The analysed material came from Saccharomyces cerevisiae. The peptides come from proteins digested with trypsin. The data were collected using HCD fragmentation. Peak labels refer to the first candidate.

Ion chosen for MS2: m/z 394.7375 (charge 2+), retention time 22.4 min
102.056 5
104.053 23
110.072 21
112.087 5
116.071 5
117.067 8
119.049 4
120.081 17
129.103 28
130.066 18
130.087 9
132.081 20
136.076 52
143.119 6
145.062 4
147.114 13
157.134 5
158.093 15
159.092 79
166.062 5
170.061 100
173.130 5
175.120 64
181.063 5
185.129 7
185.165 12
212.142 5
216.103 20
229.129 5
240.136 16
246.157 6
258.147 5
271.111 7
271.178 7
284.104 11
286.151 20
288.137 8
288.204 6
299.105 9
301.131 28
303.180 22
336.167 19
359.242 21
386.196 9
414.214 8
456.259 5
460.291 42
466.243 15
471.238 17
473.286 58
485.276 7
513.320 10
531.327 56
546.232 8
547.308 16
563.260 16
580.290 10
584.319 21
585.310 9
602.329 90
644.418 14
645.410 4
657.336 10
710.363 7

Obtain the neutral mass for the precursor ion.
787.460 Da, i.e. (m/z − 1.00728) × 2.

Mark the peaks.
immonium R-NH3 (112.087), a2 (117.067), b2 (145.062), y1-NH3 (158.093), y1 (175.120), y2-NH3 (229.129), b3-H2O (240.136), y2 (246.157), b3 (258.147), y3 (359.242), y4 (460.291), y5-H2O (513.320), y5 (531.327), y6 (644.418)

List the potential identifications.
GSLATLAR, 99%